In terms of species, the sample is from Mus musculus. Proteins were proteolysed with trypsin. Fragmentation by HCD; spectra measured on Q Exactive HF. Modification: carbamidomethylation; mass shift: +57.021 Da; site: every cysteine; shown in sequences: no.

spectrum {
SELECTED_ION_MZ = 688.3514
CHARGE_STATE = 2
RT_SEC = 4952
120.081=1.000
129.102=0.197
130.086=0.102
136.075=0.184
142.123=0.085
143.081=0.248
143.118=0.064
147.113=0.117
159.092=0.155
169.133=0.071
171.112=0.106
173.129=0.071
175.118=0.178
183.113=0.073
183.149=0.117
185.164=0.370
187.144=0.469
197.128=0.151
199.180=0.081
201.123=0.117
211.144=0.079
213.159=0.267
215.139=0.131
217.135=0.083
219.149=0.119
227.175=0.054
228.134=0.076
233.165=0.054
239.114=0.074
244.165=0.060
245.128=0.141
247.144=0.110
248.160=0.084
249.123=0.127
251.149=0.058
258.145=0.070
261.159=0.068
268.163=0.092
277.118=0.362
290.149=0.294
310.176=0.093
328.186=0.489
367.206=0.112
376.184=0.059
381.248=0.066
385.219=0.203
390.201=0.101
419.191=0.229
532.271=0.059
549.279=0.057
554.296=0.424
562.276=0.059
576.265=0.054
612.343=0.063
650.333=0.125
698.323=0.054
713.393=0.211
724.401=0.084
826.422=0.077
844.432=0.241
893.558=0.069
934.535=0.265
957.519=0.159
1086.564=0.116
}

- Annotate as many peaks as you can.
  {"147.113": "y1+ +K", "248.160": "y2+ +T", "385.219": "y3+ +H", "612.343": "y5+ +NL", "713.393": "y6+ +T", "844.432": "y7+ +M", "957.519": "y8+ +L", "1086.564": "y9+ +E", "143.081": "b1+ +[+43.0058]-V", "290.149": "b2+ +F", "419.191": "b3+ +E", "532.271": "b4+ +L", "129.102": "y1-H2O+", "130.086": "y1-NH3+", "367.206": "y3-H2O+", "826.422": "y7-H2O+", "390.201": "FEL internal", "120.081": "immonium F"}

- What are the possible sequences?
  [+43.0058]-VFELMTNLHTK 0.85

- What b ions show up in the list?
  b1, b2, b3 and b4.

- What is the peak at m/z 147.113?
  m/z 147.113 is labelled y1+, which refers to the last residue (K), charge 1+.

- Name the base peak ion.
  mz=120.081; ion=immonium F; description=the immonium ion of phenylalanine

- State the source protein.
  Proteasome activator complex subunit 1 (Psme1, P97371), residues 156 to 166.